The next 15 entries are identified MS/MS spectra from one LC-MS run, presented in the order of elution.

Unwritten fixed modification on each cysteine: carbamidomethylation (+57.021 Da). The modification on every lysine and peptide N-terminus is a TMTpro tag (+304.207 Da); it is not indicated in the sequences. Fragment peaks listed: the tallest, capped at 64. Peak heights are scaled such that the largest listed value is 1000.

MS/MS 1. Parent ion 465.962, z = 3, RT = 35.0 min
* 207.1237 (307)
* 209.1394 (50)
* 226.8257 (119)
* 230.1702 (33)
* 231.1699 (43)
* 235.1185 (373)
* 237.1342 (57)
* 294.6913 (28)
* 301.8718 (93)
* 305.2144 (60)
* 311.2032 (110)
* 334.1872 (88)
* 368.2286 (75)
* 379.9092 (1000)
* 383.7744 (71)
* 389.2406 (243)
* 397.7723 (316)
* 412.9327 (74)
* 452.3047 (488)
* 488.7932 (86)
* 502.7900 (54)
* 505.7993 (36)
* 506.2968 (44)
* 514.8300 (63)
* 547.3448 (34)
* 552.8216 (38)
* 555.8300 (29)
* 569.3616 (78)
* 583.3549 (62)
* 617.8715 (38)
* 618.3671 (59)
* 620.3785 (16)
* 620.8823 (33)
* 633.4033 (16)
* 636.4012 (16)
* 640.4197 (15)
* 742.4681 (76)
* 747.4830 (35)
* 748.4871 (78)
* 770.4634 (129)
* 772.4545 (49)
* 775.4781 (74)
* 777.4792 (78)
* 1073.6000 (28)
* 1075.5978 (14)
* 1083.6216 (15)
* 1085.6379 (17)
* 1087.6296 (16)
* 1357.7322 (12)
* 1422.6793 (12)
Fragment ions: b2^2 at 397.77, y3 at 368.23, b4^2 at 514.83, b5^2 at 583.35, tag ion at 305.21, y2 at 231.17
Best candidate: GKHPHVI [0.85]

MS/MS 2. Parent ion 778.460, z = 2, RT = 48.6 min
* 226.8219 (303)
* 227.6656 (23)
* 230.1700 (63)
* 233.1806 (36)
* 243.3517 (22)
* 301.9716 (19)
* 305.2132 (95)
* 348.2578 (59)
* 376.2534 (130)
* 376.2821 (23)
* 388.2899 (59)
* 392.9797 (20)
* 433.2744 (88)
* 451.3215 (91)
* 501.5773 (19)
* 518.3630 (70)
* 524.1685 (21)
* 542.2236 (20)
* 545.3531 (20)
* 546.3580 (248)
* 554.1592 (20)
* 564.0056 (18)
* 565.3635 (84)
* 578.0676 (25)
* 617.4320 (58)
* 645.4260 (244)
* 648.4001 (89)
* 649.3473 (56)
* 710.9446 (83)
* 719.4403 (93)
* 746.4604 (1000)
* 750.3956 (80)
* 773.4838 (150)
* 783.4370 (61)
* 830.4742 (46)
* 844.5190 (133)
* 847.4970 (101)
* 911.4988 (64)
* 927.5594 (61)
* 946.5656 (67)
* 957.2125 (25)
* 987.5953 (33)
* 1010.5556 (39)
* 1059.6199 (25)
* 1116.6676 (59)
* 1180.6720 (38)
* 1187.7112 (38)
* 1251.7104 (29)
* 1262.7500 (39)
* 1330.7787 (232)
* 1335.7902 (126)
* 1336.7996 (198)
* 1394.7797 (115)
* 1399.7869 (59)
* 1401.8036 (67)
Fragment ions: prec-CH4SO^2 at 746.46, b3 at 546.36, b4 at 645.43, b5 at 773.48, b6 at 844.52, b1 at 376.25, y5-CH4SO at 847.50, tag ion at 305.21, y4-CH4SO at 719.44, y1 at 451.32, y3-CH4SO at 648.40, b2 at 433.27, y2 at 565.36, a3 at 518.36, y6-CH4SO at 946.57, y5 at 911.50, b7-CH4SO at 927.56, y4 at 783.44, y8-CH4SO at 1116.67, a1 at 348.26, a4 at 617.43, y6 at 1010.56, y8 at 1180.67
Best candidate: AGLVQAM(+15.99)NK [0.99]

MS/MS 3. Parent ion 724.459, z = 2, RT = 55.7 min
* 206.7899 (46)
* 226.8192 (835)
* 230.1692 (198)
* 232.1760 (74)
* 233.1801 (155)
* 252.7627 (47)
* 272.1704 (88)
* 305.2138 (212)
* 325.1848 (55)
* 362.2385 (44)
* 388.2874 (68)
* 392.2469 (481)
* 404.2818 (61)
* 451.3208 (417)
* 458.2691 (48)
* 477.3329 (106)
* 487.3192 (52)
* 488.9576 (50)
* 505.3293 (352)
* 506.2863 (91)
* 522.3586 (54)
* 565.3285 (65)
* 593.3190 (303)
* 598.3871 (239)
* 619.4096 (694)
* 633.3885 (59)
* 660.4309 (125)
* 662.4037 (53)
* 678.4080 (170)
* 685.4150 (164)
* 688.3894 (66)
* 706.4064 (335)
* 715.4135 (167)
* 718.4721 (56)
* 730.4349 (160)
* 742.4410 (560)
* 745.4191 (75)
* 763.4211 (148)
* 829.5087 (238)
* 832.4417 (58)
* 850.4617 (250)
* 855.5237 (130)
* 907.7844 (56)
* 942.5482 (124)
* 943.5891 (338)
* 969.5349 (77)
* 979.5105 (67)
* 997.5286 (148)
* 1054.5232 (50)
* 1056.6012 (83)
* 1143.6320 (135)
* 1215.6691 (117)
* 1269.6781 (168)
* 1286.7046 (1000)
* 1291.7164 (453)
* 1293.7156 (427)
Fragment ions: y3 at 619.41, b1 at 392.25, y1 at 451.32, b2 at 505.33, y7 at 943.59, b6 at 829.51, tag ion at 305.21, b5 at 730.43, a2 at 477.33, y4 at 718.47, internal PGAV at 325.18, y2 at 522.36, b2-H2O at 487.32
Best candidate: SIPGAVPAK [0.99]
Likely co-fragmented peptide: SNSIGSFK [z=2] - b2 at 506.29, b3 at 593.32, y2 at 598.39, y3 at 685.42, b4 at 706.41, y4 at 742.44, b5 at 763.42, b6 at 850.46, y5 at 855.52, b7 at 997.53, y7 at 1056.60

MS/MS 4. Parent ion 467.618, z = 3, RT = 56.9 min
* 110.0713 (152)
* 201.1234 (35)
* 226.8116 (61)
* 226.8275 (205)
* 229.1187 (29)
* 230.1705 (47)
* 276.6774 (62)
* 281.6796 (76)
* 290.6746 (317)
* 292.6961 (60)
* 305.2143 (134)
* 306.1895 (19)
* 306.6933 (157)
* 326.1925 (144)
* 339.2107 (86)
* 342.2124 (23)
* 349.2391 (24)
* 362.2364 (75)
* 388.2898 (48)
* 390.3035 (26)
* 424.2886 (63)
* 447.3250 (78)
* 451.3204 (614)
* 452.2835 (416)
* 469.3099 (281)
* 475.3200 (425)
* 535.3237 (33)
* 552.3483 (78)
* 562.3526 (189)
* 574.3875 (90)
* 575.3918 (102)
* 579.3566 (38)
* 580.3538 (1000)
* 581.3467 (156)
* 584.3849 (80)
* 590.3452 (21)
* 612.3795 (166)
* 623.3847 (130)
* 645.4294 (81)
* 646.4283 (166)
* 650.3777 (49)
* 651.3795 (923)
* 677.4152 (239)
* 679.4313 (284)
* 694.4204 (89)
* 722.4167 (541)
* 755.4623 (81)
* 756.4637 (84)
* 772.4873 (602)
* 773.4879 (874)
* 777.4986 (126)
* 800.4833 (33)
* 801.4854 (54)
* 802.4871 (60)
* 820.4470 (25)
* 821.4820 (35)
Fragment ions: b3 at 651.38, y1 at 451.32, b4 at 722.42, b1 at 452.28, y3 at 679.43, y2-H2O at 562.35, tag ion at 305.21, a3 at 623.38, a4 at 694.42, a2 at 552.35, y2-H2O^2 at 281.68, a1 at 424.29, internal VE-CO at 201.12, b5 at 821.48, internal VE at 229.12
Best candidate: FQAAVEK [0.95]

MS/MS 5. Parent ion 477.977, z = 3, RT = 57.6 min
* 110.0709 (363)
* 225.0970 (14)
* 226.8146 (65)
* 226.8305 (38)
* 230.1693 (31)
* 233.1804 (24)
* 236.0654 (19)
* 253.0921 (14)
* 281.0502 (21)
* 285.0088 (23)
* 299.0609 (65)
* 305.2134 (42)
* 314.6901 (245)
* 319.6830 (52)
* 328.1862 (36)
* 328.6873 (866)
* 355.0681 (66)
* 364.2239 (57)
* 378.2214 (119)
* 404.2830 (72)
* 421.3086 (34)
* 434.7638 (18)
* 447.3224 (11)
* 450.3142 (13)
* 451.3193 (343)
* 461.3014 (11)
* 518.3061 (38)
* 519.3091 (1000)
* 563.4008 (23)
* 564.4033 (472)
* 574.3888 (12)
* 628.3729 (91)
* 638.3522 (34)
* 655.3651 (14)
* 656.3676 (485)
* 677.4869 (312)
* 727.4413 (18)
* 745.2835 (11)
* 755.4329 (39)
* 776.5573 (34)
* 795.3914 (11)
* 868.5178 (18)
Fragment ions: b2 at 519.31, b3^2 at 328.69, b3 at 656.37, y2 at 564.40, imm. H at 110.07, y1 at 451.32, y3 at 677.49, b4^2 at 378.22, a3 at 628.37, b1 at 404.28, b3-H2O^2 at 319.68, tag ion at 305.21, b4 at 755.43, b3-H2O at 638.35, y4 at 776.56, b5^2 at 434.76, b5 at 868.52, a4 at 727.44, internal DH-CO at 225.10, internal DH at 253.09
Best candidate: VDHVILK [0.99]

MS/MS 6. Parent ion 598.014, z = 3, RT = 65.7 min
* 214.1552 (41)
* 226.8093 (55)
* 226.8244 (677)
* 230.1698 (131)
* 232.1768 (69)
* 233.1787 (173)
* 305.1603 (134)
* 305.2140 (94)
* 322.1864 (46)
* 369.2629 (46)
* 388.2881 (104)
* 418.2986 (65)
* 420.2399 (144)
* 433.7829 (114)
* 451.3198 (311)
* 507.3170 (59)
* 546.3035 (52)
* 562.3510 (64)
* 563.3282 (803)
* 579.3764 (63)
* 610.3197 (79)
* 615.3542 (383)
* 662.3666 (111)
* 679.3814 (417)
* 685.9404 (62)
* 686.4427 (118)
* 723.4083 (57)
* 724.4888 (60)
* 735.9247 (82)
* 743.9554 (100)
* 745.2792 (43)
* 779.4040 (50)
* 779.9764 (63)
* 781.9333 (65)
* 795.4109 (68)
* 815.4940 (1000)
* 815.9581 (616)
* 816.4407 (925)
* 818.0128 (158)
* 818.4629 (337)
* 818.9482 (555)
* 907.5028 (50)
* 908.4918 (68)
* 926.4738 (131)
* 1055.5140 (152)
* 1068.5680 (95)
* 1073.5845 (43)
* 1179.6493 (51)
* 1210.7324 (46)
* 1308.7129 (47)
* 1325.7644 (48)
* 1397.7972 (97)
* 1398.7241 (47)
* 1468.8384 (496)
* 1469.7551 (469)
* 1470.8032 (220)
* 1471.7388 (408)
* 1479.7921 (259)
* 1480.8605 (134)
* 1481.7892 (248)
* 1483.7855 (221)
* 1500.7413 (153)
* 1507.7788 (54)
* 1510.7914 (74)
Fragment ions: y4 at 563.33, b6^2 at 679.38, b5^2 at 615.35, y8 at 1055.51, y2-NH3 at 305.16, y7 at 926.47, b2^2 at 433.78, tag ion at 305.21, b7^2 at 735.92, b3^2 at 507.32, y4-NH3 at 546.30, y6 at 779.40, b1^2 at 369.26, y2 at 322.19
Best candidate: KEFTDQIFR [0.99]

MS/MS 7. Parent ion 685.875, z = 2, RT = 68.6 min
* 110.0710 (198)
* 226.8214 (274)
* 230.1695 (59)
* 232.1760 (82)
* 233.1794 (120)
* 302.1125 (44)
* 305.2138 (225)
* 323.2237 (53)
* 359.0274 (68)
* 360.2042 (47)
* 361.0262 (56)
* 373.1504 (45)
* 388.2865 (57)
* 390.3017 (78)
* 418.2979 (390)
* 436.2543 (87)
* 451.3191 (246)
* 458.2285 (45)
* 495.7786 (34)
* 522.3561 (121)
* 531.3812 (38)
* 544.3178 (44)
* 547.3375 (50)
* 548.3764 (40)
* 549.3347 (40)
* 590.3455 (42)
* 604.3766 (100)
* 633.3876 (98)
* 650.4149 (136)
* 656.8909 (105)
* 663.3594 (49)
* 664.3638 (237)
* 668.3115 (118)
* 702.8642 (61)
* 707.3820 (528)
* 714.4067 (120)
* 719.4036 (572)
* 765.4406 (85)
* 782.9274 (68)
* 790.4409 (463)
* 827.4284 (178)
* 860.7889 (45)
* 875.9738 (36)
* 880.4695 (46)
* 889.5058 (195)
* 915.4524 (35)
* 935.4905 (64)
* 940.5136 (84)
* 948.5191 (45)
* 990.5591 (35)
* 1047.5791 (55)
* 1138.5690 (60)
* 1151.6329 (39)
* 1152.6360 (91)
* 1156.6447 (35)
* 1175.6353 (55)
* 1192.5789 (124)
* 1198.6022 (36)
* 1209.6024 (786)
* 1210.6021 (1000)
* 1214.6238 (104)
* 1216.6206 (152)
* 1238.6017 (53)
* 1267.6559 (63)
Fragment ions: y6 at 707.38, b3 at 664.36, tag ion at 305.21, b4 at 827.43, b1 at 436.25, b5 at 940.51, y8 at 935.49, y5 at 544.32, b2 at 549.33
Best candidate: MIDYLQAGR [0.90]
Likely co-fragmented peptide: LWDAVTGQHDKDDQAK [z=4] - y1 at 451.32, y2 at 522.36, b2 at 604.38, y3 at 650.41, b3 at 719.40, y4 at 765.44, b4 at 790.44, y5 at 880.47, b5 at 889.51, b6 at 990.56, b7 at 1047.58, b8 at 1175.64

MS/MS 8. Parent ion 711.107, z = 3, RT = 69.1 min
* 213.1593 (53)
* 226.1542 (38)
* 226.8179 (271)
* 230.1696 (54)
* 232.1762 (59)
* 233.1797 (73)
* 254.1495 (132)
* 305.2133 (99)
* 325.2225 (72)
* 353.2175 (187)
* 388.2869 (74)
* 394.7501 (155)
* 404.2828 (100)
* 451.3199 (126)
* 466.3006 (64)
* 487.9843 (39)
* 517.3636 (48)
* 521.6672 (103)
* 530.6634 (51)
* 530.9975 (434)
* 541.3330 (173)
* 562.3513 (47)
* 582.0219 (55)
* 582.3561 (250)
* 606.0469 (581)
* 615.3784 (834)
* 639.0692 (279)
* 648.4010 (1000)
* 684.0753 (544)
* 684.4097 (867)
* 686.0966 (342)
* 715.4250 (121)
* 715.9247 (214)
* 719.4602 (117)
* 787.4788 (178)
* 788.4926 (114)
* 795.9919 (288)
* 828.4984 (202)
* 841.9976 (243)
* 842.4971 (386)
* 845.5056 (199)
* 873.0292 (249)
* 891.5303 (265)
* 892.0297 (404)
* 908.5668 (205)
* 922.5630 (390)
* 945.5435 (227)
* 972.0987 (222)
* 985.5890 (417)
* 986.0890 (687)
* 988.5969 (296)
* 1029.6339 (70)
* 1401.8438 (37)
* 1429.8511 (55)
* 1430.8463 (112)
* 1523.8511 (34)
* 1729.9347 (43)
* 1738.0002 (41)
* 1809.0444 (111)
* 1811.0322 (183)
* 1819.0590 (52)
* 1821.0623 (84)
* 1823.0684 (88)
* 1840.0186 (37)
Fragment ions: b11^2 at 922.56, b8^2 at 795.99, b10^2 at 873.03, b12^2 at 972.10, b8-NH3^2 at 787.48, y6 at 541.33, b4^2 at 394.75, b4 at 788.49, b1 at 404.28, tag ion at 305.21, b6 at 1029.63, b2 at 517.36
Best candidate: VLRDQLKEPGVVIG [0.90]

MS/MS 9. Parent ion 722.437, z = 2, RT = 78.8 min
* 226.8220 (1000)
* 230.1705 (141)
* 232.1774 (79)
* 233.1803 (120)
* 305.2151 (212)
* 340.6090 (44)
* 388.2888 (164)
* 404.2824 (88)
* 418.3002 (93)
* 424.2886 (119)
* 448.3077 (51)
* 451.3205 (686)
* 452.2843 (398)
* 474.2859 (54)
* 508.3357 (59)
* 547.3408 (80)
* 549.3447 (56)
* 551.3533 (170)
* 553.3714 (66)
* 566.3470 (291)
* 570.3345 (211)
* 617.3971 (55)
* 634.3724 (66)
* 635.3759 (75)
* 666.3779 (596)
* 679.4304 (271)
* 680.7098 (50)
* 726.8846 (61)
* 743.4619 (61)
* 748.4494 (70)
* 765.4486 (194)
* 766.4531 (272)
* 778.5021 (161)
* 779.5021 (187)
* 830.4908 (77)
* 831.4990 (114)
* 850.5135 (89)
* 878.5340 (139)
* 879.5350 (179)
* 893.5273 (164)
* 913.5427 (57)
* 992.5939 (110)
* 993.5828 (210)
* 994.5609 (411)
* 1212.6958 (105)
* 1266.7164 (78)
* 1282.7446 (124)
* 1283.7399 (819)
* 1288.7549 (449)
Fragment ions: y1 at 451.32, b3 at 666.38, b1 at 452.28, y2 at 566.35, y3 at 679.43, tag ion at 305.22, b4 at 765.45, b2 at 551.35, y5 at 893.53, y4 at 778.50, b5 at 878.53, a1 at 424.29, y6 at 992.59
Best candidate: FVDVLDK [0.99]

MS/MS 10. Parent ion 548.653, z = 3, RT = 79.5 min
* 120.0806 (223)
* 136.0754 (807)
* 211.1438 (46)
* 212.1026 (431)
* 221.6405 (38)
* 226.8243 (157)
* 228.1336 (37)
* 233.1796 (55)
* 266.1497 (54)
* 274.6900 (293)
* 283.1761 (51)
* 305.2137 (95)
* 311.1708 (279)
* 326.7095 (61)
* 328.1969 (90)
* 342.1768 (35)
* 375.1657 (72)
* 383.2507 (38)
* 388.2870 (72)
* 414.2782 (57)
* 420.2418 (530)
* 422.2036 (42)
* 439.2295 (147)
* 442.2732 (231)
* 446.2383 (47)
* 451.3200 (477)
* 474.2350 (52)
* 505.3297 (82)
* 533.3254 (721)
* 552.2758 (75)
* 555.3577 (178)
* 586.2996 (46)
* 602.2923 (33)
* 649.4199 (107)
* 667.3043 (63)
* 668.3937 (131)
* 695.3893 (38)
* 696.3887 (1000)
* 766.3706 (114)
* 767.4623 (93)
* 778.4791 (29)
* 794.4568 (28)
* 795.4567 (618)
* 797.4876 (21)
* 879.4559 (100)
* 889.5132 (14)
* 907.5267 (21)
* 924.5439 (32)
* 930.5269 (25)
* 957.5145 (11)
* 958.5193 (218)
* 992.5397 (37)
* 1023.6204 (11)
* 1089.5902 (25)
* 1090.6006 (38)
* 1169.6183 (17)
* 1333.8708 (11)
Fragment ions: b1 at 442.27, imm. F at 120.08, b2 at 555.36, y6 at 766.37, y7 at 879.46, tag ion at 305.21, y4 at 552.28, y5 at 667.30, b3^2 at 326.71, a1 at 414.28, b1^2 at 221.64, b4^2 at 383.25, y8 at 992.54, y9 at 1089.59
Best candidate: HLPLIVDEFTR [0.90]
Likely co-fragmented peptide: DIYVYPNVQFTPK [z=4] - y1 at 451.32, b2 at 533.33, y3 at 649.42, b3 at 696.39, b4 at 795.46, y5 at 924.54, b5 at 958.52, y6 at 1023.62, b7 at 1169.62

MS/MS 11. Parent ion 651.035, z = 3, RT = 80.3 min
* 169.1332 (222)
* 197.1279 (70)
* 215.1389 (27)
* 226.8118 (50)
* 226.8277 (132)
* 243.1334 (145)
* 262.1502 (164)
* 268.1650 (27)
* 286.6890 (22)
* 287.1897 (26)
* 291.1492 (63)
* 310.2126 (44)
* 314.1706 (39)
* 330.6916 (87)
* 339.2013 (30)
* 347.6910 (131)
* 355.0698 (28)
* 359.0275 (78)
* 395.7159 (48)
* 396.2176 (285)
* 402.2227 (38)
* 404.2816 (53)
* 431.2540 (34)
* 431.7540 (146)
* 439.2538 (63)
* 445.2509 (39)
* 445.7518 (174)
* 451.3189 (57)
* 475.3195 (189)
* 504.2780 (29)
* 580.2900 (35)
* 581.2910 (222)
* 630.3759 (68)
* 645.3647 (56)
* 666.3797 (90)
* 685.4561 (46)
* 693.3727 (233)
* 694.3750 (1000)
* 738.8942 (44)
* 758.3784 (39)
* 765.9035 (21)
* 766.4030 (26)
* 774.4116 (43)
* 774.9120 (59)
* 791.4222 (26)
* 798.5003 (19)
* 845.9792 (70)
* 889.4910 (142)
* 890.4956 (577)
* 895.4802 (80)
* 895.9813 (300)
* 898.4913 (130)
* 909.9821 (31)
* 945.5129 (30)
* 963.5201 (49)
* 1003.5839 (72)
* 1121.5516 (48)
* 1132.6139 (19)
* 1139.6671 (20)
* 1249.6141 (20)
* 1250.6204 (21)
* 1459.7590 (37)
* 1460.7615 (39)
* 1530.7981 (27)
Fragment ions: b2 at 475.32, y2 at 262.15, y5^2 at 330.69, y13^2 isotope at 774.91, prec-NH3^3 at 645.36, b1 at 404.28, y9-NH3 at 1121.55, b4 at 685.46, y12^2 at 738.89, y13^2 at 774.41, y6-NH3 at 758.38, y12-NH3 isotope at 1460.76, y12-NH3 at 1459.76, y4 at 504.28, y13-NH3 at 1530.80, y13-NH3^2 isotope at 766.40, y13-NH3^2 at 765.90, y10-NH3 isotope at 1250.62, y10-NH3 at 1249.61
Best candidate: VAPLQSYLDRIESR [0.90]

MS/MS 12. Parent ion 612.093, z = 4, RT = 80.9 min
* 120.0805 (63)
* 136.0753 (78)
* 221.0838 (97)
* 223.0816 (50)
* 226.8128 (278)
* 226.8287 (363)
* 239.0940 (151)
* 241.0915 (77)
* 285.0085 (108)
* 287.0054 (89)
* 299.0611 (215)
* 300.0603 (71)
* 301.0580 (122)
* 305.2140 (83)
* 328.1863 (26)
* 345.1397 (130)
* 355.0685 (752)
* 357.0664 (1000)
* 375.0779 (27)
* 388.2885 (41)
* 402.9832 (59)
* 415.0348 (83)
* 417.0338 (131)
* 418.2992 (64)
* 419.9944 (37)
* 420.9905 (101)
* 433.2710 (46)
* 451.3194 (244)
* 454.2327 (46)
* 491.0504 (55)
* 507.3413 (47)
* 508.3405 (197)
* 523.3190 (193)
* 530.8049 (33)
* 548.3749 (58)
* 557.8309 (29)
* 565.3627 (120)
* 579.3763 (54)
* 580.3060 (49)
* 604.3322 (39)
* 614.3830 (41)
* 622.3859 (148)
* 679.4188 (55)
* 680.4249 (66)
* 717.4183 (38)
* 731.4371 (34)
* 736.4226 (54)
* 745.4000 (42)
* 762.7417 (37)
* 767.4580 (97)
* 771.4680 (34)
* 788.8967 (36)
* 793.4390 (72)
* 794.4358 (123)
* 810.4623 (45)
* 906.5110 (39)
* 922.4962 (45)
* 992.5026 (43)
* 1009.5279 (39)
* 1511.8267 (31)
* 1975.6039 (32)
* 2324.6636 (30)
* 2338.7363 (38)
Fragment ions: y1 at 451.32, b2 at 523.32, b3 at 622.39, y2 at 565.36, tag ion at 305.21, imm. F at 120.08, b4 at 736.42, y5 at 810.46, b7-NH3 at 992.50, b7 at 1009.53, y6-NH3 at 906.51
Best candidate: FAVNGSEVSVIDLGSTNK [0.90]

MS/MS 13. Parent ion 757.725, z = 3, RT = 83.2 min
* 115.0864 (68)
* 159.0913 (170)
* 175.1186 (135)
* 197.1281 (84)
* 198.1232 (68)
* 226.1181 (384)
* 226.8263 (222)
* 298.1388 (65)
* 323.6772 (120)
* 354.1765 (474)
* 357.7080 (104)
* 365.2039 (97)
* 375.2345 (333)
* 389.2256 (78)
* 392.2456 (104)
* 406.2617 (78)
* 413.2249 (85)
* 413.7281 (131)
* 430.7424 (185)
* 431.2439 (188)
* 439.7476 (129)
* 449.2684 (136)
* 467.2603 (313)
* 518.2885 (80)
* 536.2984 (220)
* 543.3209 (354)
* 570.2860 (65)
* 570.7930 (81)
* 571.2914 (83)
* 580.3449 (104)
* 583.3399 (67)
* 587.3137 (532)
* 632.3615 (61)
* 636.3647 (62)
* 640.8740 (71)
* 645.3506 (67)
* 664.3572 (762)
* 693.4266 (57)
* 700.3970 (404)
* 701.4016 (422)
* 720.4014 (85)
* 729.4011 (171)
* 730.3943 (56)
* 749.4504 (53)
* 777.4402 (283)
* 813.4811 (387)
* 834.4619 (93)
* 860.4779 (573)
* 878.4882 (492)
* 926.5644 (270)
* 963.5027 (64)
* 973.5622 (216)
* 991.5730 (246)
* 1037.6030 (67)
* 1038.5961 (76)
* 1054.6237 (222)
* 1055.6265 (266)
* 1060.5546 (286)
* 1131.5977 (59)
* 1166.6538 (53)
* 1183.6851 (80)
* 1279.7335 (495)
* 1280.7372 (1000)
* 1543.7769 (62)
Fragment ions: a3 at 701.40, b2 at 543.32, y9 at 1060.55, b3 at 729.40, imm. W at 159.09, y1 at 175.12, b4^2 at 413.73, b3^2 at 365.20, y6 at 720.40, b7^2 isotope at 571.29, b7^2 at 570.79, b1 at 406.26, y8 at 963.50, y10 at 1131.60
Best candidate: THWPEANAPGWFVALDR [0.99]
Likely co-fragmented peptide: SGSQLTIPQQLILPDTVR [z=3] - y3 at 375.23, b2 at 449.27, b3 at 536.30, y5 at 587.31, b4 at 664.36, y6 at 700.40, b5 at 777.44, y7 at 813.48, b6 at 878.49, y8 at 926.56, b7 at 991.57, y9 at 1054.62, y11 at 1279.73

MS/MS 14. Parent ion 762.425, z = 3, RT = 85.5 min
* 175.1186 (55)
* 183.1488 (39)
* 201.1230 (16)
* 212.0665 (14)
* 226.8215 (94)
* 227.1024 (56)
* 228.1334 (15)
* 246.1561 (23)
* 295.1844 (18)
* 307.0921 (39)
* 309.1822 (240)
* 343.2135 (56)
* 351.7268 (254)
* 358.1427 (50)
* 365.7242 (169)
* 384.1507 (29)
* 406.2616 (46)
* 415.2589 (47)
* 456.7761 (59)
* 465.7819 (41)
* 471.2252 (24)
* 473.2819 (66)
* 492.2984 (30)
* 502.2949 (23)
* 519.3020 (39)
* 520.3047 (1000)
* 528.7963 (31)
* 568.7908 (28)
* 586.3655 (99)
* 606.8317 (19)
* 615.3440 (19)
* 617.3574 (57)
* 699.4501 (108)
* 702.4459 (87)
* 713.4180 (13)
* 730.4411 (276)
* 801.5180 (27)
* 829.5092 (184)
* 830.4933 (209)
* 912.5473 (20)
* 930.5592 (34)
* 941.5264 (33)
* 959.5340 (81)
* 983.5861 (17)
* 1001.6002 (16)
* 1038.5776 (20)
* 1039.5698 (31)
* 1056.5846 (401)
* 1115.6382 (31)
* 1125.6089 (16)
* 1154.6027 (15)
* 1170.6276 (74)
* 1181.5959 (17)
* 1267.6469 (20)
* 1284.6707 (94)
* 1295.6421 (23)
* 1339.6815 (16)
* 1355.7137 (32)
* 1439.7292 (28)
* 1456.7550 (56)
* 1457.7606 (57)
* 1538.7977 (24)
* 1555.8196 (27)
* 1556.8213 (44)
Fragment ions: b2 at 520.30, y9 at 1056.58, b4 at 730.44, y7 at 830.49, b5 at 829.51, y6 at 699.45, y5 at 586.37, y11 at 1284.67, a4 at 702.45, y8 at 959.53, y10 at 1170.63, y4 at 473.28, y13 isotope at 1457.76, b3 at 617.36, internal PE at 227.10, y13 at 1456.76, y1 at 175.12, internal PEM at 358.14, b1 at 406.26, y14 isotope at 1556.82, b6 at 930.56, y8-H2O at 941.53, y12 at 1355.71, y9^2 at 528.80, b8 at 1115.64, y13-NH3 at 1439.73, a5 at 801.52, y14 at 1555.82, y14-NH3 at 1538.80, internal PEML at 471.23, b2-H2O at 502.29, y2 at 246.16, y9-H2O at 1038.58, y11-NH3 at 1267.65, b6-H2O at 912.55, b7-H2O at 983.59, internal VT at 201.12, b7 at 1001.60, internal LN at 228.13, b4-NH3 at 713.42
Best candidate: TNPIVTANNPEMLLNLAR [0.99]

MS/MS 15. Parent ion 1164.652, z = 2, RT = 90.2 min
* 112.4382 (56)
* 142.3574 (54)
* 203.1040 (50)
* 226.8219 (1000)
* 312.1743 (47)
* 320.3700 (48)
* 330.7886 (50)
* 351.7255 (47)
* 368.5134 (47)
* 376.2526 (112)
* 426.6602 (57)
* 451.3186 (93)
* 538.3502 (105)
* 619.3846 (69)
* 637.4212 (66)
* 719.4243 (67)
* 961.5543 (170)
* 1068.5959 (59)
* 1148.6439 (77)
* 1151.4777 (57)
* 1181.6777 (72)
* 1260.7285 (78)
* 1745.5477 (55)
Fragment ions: b6 at 961.55, b1 at 376.25, y2 at 538.35, y1 at 451.32, b8 at 1260.73, y8 at 1181.68, b4 at 719.42, y3 at 637.42, y7 at 1068.60
Best candidate: ALETLEWLTTNDVSK [0.99]

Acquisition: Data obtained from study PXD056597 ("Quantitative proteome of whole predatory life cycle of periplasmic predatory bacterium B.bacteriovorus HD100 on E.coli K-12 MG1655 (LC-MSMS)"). The sample was prepared from Bdellovibrio bacteriovorus HD100. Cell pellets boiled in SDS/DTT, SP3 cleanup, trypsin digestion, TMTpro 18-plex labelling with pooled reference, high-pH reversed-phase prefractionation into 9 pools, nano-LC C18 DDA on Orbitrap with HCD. Sample conditions: strain: HD100 and K-12 MG1655; material: cell pellet; genotype: wild type; medium: Ca/HEPES buffer. enzyme=trypsin. Spectrometer: Orbitrap Fusion Lumos.